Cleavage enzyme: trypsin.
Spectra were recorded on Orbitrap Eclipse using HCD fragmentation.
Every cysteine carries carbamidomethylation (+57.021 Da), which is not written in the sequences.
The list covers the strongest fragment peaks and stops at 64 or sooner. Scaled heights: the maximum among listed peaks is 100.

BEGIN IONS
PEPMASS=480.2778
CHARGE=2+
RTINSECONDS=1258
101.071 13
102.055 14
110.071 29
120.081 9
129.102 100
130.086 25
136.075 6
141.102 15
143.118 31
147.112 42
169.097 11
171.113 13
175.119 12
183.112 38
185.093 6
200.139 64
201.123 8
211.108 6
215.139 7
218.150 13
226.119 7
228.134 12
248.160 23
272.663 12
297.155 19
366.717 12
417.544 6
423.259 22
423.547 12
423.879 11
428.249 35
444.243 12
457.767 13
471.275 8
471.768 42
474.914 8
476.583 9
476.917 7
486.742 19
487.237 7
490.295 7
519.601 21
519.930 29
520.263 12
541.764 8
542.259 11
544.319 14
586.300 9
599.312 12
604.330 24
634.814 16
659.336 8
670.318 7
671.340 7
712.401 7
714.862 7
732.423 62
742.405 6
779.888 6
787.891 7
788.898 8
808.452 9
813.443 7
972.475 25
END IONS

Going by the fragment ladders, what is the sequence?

A precursor at m/z 480.2778 with charge 2+ means a neutral mass of 958.541 Da.

Reading from the C-terminal end, the y series starts at water plus a proton (19.018):
y1 147.112: +128.094 = K
y2 248.160: +101.048 = T
y4 490.295: +242.135 = perhaps E + L/I, or K + N (order unknown)
y5 604.330: +114.035 = N
y6 732.423: +128.093 = K
Gap between the last y ion and the whole peptide (MH+): 227.13 = perhaps A + R, or L/I + N, or Q + V (order unknown)

b series, N-terminal residue first, counted from a proton (1.007):
b2 228.134: +227.127 = perhaps A + R, or L/I + N, or Q + V (order unknown)
b 599.312: +371.178 = a gap (residues unknown)
b 712.401: +113.089 = L/I
b 813.443: +101.042 = T
MH+ minus water minus the last b ion: 128.09 = K

Between the cleavages of b 599.312 and y 490.295, by the precursor mass: 129.05 = E

Together the steps give <227.127>KNELTK, with each open stretch written as its mass. Each L may be isoleucine.

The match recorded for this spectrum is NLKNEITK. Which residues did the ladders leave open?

NL accounts for the 227.127 gap (calc. 227.127).
Its calculated mass is 958.545 Da, and the precursor gives 958.541.

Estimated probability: 99%
Ions assigned:
147.112  y1
248.160  y2
490.295  y4
604.330  y5
732.423  y6
366.717  y6^2+
423.259  y7^2+
228.134  b2
599.312  b5
712.401  b6
813.443  b7
129.102  y1-H2O
130.086  y1-NH3
211.108  b2-NH3
200.139  a2
471.275  precursor-H2O^2+
471.768  precursor-NH3^2+
102.055  immonium E